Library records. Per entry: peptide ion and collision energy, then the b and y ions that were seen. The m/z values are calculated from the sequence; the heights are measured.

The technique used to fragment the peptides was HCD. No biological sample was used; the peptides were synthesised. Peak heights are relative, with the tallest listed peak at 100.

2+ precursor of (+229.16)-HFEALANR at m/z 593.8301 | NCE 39
175.119 = 100 "y1"
289.162 = 14 "y2"
357.692 = 91 "b4++"
360.199 = 16 "y3"
367.229 = 99 "b1"
414.234 = 12 "b5++"
449.753 = 5 "b6++"
473.283 = 12 "y4"
514.298 = 29 "b2"
544.320 = 78 "y5"
643.340 = 63 "b3"
673.363 = 38 "y6"
714.377 = 95 "b4"
820.431 = 100 "y7"
827.461 = 46 "b5"
898.498 = 23 "b6"

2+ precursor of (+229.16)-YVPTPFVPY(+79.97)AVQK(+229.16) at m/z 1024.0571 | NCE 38
376.276 = 32 "y1"
393.234 = 100 "b1"
492.302 = 78 "b2"
504.334 = 21 "y2"
507.765 = 10 "y6++"
589.355 = 3 "b3"
603.403 = 10 "y3"
674.440 = 8 "y4"
690.402 = 17 "b4"
917.469 = 2 "y5"
934.524 = 21 "b6"
1014.522 = 56 "y6"
1033.592 = 15 "b7"
1113.591 = 8 "y7"
1260.659 = 2 "y8"
1357.712 = 11 "y9"
1555.812 = 7 "y11"

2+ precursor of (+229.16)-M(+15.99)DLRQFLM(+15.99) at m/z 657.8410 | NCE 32
166.053 = 59 "y1"
279.137 = 32 "y2"
377.206 = 10 "b1"
381.212 = 18 "b4++"
426.206 = 6 "y3"
445.242 = 13 "b5++"
492.233 = 97 "b2"
518.776 = 32 "b6++"
554.264 = 4 "y4"
575.318 = 61 "b7++"
605.317 = 17 "b3"
710.365 = 6 "y5"
823.449 = 100 "y6"
938.476 = 20 "y7"
1036.545 = 4 "b6"

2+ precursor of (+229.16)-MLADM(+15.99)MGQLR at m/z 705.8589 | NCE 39
175.119 = 62 "y1"
288.203 = 9 "y2"
361.211 = 57 "b1"
416.262 = 5 "y3"
473.283 = 15 "y4"
474.295 = 33 "b2"
545.332 = 18 "b3"
604.324 = 7 "y5"
660.359 = 100 "b4"
751.359 = 7 "y6"
807.394 = 6 "b5"
937.423 = 3 "y8"
938.435 = 5 "b6"
995.456 = 3 "b7"
1123.515 = 5 "b8"

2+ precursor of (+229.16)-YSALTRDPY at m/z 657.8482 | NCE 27
279.134 = 11 "y2"
393.234 = 5 "b1"
394.161 = 2 "y3"
461.271 = 8 "b6++"
480.266 = 2 "b2"
518.785 = 100 "b7++"
550.262 = 1 "y4"
551.303 = 2 "b3"
567.311 = 3 "b8++"
651.310 = 2 "y5"
664.387 = 7 "b4"
764.394 = 2 "y6"
765.434 = 3 "b5"
835.431 = 3 "y7"
922.463 = 10 "y8"
1036.562 = 2 "b7"

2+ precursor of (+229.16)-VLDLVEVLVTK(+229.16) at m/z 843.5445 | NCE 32
329.239 = 50 "b1"
376.276 = 96 "y1"
442.323 = 33 "b2"
477.323 = 71 "y2"
557.350 = 100 "b3"
576.392 = 68 "y3"
670.434 = 53 "b4"
689.476 = 58 "y4"
769.502 = 51 "b5"
788.544 = 38 "y5"
898.545 = 54 "b6"
917.587 = 51 "y6"
997.613 = 48 "b7"
1016.655 = 24 "y7"
1110.697 = 36 "b8"
1129.739 = 59 "y8"
1209.766 = 22 "b9"
1244.766 = 25 "y9"
1357.850 = 31 "y10"

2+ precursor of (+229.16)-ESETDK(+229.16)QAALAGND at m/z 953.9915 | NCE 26
248.088 = 5 "y2"
305.109 = 5 "y3"
359.213 = 16 "b1"
376.146 = 5 "y4"
575.287 = 7 "b3"
638.843 = 13 "b7++"
674.361 = 31 "b8++"
676.335 = 8 "b4"
709.880 = 68 "b9++"
766.422 = 100 "b10++"
791.362 = 76 "b5"
801.941 = 100 "b11++"
830.451 = 28 "b12++"
887.473 = 63 "b13++"
1116.621 = 36 "y9"
1418.753 = 6 "b9"

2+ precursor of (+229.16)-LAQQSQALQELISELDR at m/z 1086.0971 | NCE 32
175.119 = 100 "y1"
290.146 = 8 "y2"
343.254 = 70 "b1"
403.230 = 27 "y3"
414.291 = 56 "b2"
532.273 = 8 "y4"
542.350 = 56 "b3"
619.305 = 40 "y5"
670.409 = 46 "b4"
732.389 = 19 "y6"
757.441 = 23 "b5"
845.473 = 28 "y7"
885.499 = 27 "b6"
956.536 = 34 "b7"
974.515 = 15 "y8"
1069.620 = 29 "b8"
1102.574 = 19 "y9"
1197.679 = 14 "b9"
1215.658 = 18 "y10"
1286.695 = 16 "y11"
1326.721 = 15 "b10"
1414.754 = 7 "y12"
1439.806 = 11 "b11"
1501.786 = 15 "y13"
1552.890 = 9 "b12"
1629.844 = 7 "y14"
1757.903 = 3 "y15"
1828.940 = 6 "y16"

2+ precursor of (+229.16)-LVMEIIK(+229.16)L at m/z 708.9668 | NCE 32
343.254 = 95 "b1"
442.323 = 68 "b2"
489.360 = 46 "y2"
573.363 = 34 "b3"
602.444 = 38 "y3"
643.420 = 100 "b7++"
702.406 = 53 "b4"
715.528 = 37 "y4"
815.490 = 39 "b5"
844.570 = 33 "y5"
928.574 = 30 "b6"
975.611 = 68 "y6"
1074.679 = 64 "y7"

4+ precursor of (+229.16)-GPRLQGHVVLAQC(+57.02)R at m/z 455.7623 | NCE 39
175.119 = 7 "y1"
270.676 = 2 "b3++"
325.861 = 5 "b7+++"
335.150 = 4 "y2"
391.248 = 3 "b5++"
419.758 = 18 "b6++"
463.208 = 8 "y3"
488.288 = 100 "b7++"
534.245 = 25 "y4"
537.822 = 16 "b8++"
587.356 = 4 "b9++"
647.329 = 28 "y5"
746.398 = 8 "y6"
838.510 = 5 "b6"
975.569 = 2 "b7"

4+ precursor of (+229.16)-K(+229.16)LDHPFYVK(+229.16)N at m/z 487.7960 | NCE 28
133.061 = 2 "y1"
318.204 = 3 "b4+++"
350.555 = 2 "b5+++"
376.729 = 2 "y4++"
399.578 = 18 "b6+++"
408.273 = 28 "b3++"
453.932 = 14 "b7+++"
476.803 = 100 "b4++"
486.955 = 4 "b8+++"
490.319 = 25 "y2"
498.789 = 21 "y6++"
567.319 = 1 "y7++"
589.387 = 14 "y3"
598.863 = 6 "b6++"
606.041 = 2 "b9+++"
680.395 = 5 "b7++"
752.450 = 20 "y4"
815.539 = 1 "b3"
899.519 = 2 "y5"